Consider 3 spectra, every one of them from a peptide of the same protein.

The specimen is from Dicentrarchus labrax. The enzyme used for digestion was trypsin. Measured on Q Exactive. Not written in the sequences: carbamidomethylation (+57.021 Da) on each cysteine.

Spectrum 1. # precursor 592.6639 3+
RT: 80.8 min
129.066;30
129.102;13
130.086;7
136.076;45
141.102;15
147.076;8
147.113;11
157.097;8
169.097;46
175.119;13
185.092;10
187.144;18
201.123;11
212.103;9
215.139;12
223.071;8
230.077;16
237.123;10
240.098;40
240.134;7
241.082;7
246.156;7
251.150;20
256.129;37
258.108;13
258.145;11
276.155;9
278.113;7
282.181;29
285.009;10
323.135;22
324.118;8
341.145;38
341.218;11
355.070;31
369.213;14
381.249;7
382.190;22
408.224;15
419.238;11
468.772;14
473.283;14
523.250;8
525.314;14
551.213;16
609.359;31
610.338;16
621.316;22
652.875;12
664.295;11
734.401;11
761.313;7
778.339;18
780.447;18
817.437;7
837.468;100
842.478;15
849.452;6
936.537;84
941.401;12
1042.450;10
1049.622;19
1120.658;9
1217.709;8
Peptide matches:
  EQTLSPAIVGGLHNIAR: 99%
Marked peaks: 837.468 -> y8, 936.537 -> y9, 169.097 -> int. PA, 240.098 -> b2-H2O, 341.145 -> b3-H2O, 256.129 -> int. SPA, 609.359 -> y12²⁺, 282.181 -> int. PAI, 251.150 -> int. LH, 1049.622 -> y10, 780.447 -> y7, 187.144 -> int. TL-CO, 610.338 -> y5, 141.102 -> int. PA-CO, 525.314 -> y10²⁺, 369.213 -> int. LSPA, 473.283 -> y4, 468.772 -> y9²⁺, 258.108 -> b2, 175.119 -> y1, 129.102 -> int. VG-CO, 215.139 -> int. TL, 652.875 -> y13²⁺, 341.218 -> int. AIVG, 201.123 -> int. LS, 419.238 -> y8²⁺, 185.092 -> int. SP, 1120.658 -> y11, 157.097 -> int. VG, 1217.709 -> y12, 241.082 -> b2-NH3, 246.156 -> y2, 381.249 -> int. PAIV

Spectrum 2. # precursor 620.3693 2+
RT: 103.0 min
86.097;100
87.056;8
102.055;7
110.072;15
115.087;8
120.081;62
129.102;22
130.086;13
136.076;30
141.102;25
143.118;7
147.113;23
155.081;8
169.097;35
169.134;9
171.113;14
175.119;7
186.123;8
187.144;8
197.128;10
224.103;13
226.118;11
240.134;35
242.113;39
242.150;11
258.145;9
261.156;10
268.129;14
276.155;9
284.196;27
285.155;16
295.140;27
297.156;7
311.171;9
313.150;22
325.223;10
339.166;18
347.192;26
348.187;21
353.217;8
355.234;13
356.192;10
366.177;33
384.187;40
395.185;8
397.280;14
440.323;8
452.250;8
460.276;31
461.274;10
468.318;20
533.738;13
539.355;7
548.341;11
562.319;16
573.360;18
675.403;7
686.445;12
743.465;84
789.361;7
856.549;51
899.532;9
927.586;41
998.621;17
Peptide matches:
  SGPAAIGILLAEK: 99%
Marked peaks: 86.097 -> immonium L/I, 743.465 -> y7, 856.549 -> y8, 927.586 -> y9, 384.187 -> b5, 242.113 -> b3, 240.134 -> int. PAA, 169.097 -> int. PA, 366.177 -> b5-H2O, 460.276 -> y4, 284.196 -> int. IGI, 295.140 -> b4-H2O, 347.192 -> y3, 141.102 -> int. PA-CO, 147.113 -> y1, 313.150 -> b4, 129.102 -> y1-H2O, 573.360 -> y5, 998.621 -> y10, 285.155 -> a4, 171.113 -> int. IG, 397.280 -> int. IGIL, 130.086 -> y1-NH3, 355.234 -> int. AIGI, 224.103 -> b3-H2O, 686.445 -> y6, 226.118 -> int. GPA, 548.341 -> y11²⁺, 242.150 -> int. AIG, 356.192 -> a5, 276.155 -> y2, 258.145 -> y2-H2O, 353.217 -> int. PAAI, 155.081 -> int. GP, 297.156 -> int. GPAA, 102.055 -> immonium E, 143.118 -> int. IG-CO

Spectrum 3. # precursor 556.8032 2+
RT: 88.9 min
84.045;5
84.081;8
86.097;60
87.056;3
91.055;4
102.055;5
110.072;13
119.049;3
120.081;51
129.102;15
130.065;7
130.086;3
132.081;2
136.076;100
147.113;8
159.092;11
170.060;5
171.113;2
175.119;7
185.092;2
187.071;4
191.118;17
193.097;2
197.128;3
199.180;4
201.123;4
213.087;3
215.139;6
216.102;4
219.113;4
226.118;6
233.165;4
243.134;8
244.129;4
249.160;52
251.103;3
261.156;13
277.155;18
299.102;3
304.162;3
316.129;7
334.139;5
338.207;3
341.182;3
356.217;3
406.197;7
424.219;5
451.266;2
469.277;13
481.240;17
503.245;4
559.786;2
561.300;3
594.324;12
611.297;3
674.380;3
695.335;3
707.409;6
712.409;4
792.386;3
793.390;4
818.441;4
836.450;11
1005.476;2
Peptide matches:
  YLELLGYNK: 99%
Marked peaks: 136.076 -> immonium Y, 86.097 -> immonium L/I, 249.160 -> a2, 277.155 -> b2, 481.240 -> y4, 129.102 -> y1-H2O, 261.156 -> y2, 594.324 -> y5, 836.450 -> y7, 84.081 -> immonium K-NH3, 243.134 -> int. LE, 147.113 -> y1, 406.197 -> b3, 707.409 -> y6, 215.139 -> int. LE-CO, 102.055 -> immonium E, 84.045 -> immonium E-H2O, 424.219 -> y3, 818.441 -> y7-H2O, 244.129 -> y2-NH3, 87.056 -> immonium N, 356.217 -> int. LEL, 130.086 -> y1-NH3, 338.207 -> int. LEL-H2O, 171.113 -> int. LG

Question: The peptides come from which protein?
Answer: Protein transport protein Sec31A (sec31a, A0A8C4HUC2).

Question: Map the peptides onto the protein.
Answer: YLELLGYNK (487-495), SGPAAIGILLAEK (857-869), EQTLSPAIVGGLHNIAR (1338-1354).

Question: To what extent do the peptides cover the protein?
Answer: 39 of 1399 residues covered (3%).